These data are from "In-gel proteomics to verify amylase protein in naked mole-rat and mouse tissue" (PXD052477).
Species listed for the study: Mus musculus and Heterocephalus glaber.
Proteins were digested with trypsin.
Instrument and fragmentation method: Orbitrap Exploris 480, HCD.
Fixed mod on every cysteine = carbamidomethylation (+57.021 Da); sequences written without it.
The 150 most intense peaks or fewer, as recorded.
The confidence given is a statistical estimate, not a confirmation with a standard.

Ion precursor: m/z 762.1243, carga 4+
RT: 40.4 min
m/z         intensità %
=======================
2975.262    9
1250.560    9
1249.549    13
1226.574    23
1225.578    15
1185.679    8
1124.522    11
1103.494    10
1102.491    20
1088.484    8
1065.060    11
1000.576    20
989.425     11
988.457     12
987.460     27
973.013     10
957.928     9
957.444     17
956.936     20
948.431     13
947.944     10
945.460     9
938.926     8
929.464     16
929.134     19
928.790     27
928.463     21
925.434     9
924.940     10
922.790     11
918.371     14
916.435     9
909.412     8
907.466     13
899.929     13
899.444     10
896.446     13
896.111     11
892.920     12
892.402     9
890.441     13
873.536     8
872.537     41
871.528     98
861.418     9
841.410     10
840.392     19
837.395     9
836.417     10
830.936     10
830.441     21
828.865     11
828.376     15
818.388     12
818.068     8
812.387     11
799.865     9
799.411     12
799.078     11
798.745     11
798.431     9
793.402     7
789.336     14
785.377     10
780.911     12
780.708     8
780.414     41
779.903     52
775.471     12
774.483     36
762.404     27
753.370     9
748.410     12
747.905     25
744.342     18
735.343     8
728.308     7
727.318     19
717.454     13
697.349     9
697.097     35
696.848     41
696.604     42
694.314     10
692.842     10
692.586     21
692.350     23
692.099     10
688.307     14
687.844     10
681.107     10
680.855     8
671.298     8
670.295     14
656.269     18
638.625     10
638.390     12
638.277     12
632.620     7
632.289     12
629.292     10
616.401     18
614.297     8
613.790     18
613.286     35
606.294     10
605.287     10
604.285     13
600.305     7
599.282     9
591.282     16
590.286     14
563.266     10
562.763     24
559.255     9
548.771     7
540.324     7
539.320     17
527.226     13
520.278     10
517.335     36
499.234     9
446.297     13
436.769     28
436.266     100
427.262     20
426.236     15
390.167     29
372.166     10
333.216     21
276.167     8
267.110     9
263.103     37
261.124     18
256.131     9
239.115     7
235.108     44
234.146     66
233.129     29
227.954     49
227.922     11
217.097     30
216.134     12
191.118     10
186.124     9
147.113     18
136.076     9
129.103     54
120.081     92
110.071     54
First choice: FDPYEHEALFHTPM(+15.99)EGKEPGTVALVSK, almost certain
Modifications: oxidation on M14 | Molecular formula: C138H205N33O43S | Theoretical neutral mass: 3044.4590 Da | Error: +3.0 ppm | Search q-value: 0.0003 | Protein match: GrpE protein homolog (Grpel1, G5B2Z9) | Residues the ladder does not order: F1-D2, Y4-E5, A8-L9, P13-E15, G16-K17
Fragment ions: 110.071 immonium H, 120.081 immonium F, 129.103 y1-H2O, 136.076 immonium Y, 147.113 y1, 186.124 int GK, 216.134 y2-H2O, 233.129 int PY-CO, 234.146 y2, 235.108 a2, 239.115 int HT, 256.131 int PGT, 261.124 int PY, 263.103 b2, 267.110 int EH, 333.216 y3, 390.167 int PYE, 426.236 int PGTVA, 427.262 y9-H2O^2, 436.266 y9^2, 436.769 y9^2 iso1, 446.297 y4, 517.335 y5, 520.278 y15^3, 527.226 int PYEH, 539.320 int PGTVAL, 540.324 int PGTVAL iso1, 559.255 int PM(+15.99)EGK, 616.401 y6, 656.269 int PYEHE, 696.604 y25^4, 717.454 y7, 735.343 b12-H2O^2, 744.342 b12^2, 774.483 y8, 779.903 y15^2, 789.336 b6, 798.745 y22^3, 799.078 y22^3 iso1, 799.411 y22^3 iso2, 830.441 y16^2, 830.936 y16^2 iso1, 871.528 y9, 872.537 y9 iso1, 873.536 y9 iso2, 890.441 y17-NH3^2, 896.111 y24^3, 896.446 y24^3 iso1, 918.371 b7, 928.463 y25^3, 928.790 y25^3 iso1, 1000.576 y10, 1102.491 b9, 1103.494 b9 iso1, 1185.679 y12, 1249.549 b10, 1250.560 b10 iso1